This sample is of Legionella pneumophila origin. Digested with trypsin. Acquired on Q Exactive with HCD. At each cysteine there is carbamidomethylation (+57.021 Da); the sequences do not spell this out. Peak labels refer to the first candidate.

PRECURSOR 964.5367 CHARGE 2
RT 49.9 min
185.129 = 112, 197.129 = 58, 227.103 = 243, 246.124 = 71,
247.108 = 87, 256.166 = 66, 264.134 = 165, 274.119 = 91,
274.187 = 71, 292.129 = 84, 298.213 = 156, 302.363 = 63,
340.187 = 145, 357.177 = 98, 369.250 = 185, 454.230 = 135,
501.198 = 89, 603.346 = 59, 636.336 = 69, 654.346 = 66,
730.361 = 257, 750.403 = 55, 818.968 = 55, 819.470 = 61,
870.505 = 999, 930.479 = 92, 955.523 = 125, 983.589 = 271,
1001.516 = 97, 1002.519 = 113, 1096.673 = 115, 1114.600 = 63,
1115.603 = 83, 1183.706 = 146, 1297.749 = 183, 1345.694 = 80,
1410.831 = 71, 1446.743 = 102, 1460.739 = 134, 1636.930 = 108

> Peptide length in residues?
17 residues in total.

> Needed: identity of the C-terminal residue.
Arginine (R)

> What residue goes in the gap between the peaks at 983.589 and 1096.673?
A residue mass of 113.084, that of leucine or isoleucine (L/I), matches the observed gap of 113.084.

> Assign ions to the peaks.
* 274.19 = y2
* 603.35 = y5
* 870.51 = y8
* 983.59 = y9
* 1096.67 = y10
* 1183.71 = y11
* 1297.75 = y12
* 1410.83 = y13
* 1636.93 = y15
* 818.97 = y15²⁺
* 292.13 = b2
* 274.12 = b2-H2O
* 501.20 = b4-NH3
* 264.13 = a2
* 955.52 = p-H2O²⁺
* 227.10 = PE internal
* 340.19 = PEL internal
* 357.18 = ELN internal
* 454.23 = PELN internal
* 654.35 = PELNSL internal
* 819.47 = y15²⁺ 13C

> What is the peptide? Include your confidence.
QYPELNSLIPAVVTEVR
Conf.: fairly confident, 90%